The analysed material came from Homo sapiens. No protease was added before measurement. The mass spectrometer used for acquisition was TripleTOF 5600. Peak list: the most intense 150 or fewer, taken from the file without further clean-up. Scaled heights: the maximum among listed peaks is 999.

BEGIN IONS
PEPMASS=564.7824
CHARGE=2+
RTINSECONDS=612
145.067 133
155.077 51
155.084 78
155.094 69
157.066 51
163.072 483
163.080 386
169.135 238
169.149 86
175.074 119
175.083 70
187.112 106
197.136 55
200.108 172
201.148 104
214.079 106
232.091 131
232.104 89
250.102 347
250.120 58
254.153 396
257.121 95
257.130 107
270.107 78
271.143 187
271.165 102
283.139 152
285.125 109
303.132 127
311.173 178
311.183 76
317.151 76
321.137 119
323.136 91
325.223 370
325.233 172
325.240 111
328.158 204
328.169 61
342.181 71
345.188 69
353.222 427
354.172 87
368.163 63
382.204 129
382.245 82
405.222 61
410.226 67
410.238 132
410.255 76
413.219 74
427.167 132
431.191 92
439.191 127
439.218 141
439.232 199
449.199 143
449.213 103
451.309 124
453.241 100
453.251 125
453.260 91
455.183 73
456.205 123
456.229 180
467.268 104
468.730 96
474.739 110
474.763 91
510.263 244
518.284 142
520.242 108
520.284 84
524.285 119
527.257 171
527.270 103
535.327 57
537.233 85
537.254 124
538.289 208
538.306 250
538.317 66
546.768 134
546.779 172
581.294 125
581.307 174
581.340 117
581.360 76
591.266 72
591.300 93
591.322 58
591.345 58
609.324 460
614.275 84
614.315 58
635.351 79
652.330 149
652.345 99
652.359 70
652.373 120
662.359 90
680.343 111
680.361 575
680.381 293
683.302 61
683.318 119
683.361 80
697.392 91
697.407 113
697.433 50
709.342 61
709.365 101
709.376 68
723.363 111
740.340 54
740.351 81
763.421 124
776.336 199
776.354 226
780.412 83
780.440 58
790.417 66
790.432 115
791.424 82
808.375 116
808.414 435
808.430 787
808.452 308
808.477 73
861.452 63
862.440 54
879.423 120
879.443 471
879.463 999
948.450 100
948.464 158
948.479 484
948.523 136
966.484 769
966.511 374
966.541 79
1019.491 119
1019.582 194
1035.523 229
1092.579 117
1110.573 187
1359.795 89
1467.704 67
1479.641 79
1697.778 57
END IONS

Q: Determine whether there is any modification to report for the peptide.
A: Nope.

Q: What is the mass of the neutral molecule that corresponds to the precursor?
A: That works out to 1127.550 Da: (m/z − 1.00728) × 2.

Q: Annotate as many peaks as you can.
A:
y2 163.072
y3 250.102
y4 321.137
y5 449.199
y6 520.242
y7 591.266
y10 776.354
b3 254.153
b4 353.222
b5 410.238
b6 467.268
b7 538.306
b8 609.324
b9 680.381
b10 808.430
b11 879.463
b12 966.511
y3-H2O 232.091
y4-H2O 303.132
y5-H2O 431.191
b7-H2O 520.284
b8-H2O 591.322
b9-H2O 662.359
b10-H2O 790.432
b10-NH3 791.424
b11-H2O 861.452
b11-NH3 862.440
b12-H2O 948.479
b13-H2O 1035.523
a4 325.223
a5 382.245
a8 581.340
a9 652.373
a10 780.440
internal GGAA 257.121
internal AAQ 271.143
internal GPVG 311.173
internal AAAQ 342.181
internal PVGGA 382.204
internal PVGGAA 453.251

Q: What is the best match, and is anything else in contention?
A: VGPVGGAAAQASSG
Chance of being right: 0.99

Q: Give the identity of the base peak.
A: m/z: 879.463 | Ion: b11 | Description: the first 11 residues (VGPVGGAAAQA), charge 1+